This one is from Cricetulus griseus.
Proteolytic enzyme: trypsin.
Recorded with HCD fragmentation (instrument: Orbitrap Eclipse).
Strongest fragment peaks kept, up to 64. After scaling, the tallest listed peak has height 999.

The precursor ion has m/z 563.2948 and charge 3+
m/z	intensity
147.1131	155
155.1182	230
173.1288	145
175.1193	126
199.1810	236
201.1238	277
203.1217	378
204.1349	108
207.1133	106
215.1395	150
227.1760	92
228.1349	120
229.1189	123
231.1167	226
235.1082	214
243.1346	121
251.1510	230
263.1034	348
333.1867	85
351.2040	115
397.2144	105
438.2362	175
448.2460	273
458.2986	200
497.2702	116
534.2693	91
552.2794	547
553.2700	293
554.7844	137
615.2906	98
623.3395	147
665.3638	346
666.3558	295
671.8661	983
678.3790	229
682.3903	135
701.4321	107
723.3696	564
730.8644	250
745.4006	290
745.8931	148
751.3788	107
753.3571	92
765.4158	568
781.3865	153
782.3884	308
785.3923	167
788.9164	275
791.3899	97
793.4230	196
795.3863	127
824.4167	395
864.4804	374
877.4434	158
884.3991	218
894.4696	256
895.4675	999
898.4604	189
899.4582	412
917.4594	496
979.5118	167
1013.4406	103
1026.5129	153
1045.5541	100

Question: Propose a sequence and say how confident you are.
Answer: IHSVDLQATGLDSFGK - near certain

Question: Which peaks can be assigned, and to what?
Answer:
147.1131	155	y1
155.1182	230	?
173.1288	145	?
175.1193	126	?
199.1810	236	?
201.1238	277	?
203.1217	378	?
204.1349	108	y2
207.1133	106	?
215.1395	150	?
227.1760	92	?
228.1349	120	?
229.1189	123	?
231.1167	226	?
235.1082	214	?
243.1346	121	?
251.1510	230	b2
263.1034	348	?
333.1867	85	b6(2+)
351.2040	115	y3
397.2144	105	b7(2+)
438.2362	175	y4
448.2460	273	?
458.2986	200	?
497.2702	116	?
534.2693	91	b5-H2O
552.2794	547	b5
553.2700	293	?
554.7844	137	?
615.2906	98	?
623.3395	147	?
665.3638	346	b6
666.3558	295	?
671.8661	983	?
678.3790	229	?
682.3903	135	?
701.4321	107	?
723.3696	564	y7
730.8644	250	?
745.4006	290	?
745.8931	148	?
751.3788	107	?
753.3571	92	?
765.4158	568	?
781.3865	153	?
782.3884	308	?
785.3923	167	?
788.9164	275	?
791.3899	97	?
793.4230	196	b7
795.3863	127	?
824.4167	395	y8
864.4804	374	?
877.4434	158	y9-H2O
884.3991	218	?
894.4696	256	?
895.4675	999	?
898.4604	189	?
899.4582	412	?
917.4594	496	?
979.5118	167	?
1013.4406	103	?
1026.5129	153	?
1045.5541	100	?
Probably mixed in: FDVSGYPTIK [z=2] - b2 263.1034, y4 458.2986, y7 765.4158, y8 864.4804, y9 979.5118